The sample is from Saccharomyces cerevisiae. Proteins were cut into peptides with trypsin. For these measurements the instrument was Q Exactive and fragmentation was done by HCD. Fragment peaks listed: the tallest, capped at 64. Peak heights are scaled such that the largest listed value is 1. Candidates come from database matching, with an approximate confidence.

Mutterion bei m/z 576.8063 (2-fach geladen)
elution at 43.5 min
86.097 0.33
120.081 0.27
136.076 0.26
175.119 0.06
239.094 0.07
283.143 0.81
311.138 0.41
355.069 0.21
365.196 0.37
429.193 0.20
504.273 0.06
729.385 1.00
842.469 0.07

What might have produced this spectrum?
FYIPQEISR (confidence 99%)

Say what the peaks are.
immonium L/I = 86.10 | immonium F = 120.08 | immonium Y = 136.08 | y1 = 175.12 | a2 = 283.14 | b2 = 311.14 | y6^2 = 365.20 | y4 = 504.27 | y6 = 729.39 | y7 = 842.47